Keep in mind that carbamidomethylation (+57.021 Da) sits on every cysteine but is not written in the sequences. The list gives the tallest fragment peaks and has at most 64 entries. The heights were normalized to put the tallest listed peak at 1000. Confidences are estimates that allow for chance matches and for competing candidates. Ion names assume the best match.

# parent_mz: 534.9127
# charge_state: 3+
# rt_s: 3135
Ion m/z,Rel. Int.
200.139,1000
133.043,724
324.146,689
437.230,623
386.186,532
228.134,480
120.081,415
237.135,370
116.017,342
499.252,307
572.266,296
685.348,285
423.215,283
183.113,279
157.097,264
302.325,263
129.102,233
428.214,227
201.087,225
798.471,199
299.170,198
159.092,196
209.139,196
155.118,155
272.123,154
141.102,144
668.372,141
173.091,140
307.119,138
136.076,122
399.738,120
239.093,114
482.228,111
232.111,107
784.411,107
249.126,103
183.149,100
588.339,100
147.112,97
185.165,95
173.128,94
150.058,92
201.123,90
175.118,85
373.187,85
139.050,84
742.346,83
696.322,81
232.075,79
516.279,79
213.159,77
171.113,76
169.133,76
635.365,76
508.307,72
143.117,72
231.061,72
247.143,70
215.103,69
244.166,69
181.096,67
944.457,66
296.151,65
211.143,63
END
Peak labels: 150.058 [y1]; 249.126 [y2]; 386.186 [y3]; 572.266 [y4]; 685.348 [y5]; 784.411 [y6]; 944.457 [y7]; 228.134 [b2]; 299.170 [b3]; 428.214 [b4]; 499.252 [b5]; 482.228 [b5-NH3]; 200.139 [a2]; 272.123 [AEA internal]; 373.187 [CVL internal]; 423.215 [WHV internal]; 437.230 [LWH internal]; 133.043 [imm. C(cam)]; 159.092 [imm. W]
First choice: NLAEACCVLWHVM 99%
Modified residues: only the fixed ones
Calculated monoisotopic mass: 1601.7153 Da
Mass error: +0.6 ppm
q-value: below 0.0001

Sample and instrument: This sample is of Giardia duodenalis assemblage B origin. Conditions of this sample: strain: WBC6; material: trophozoites; genotype: wild type (untransfected); medium: modified TYI-S-33. Digest: trypsin. Which instrument and fragmentation? Q Exactive HF and HCD.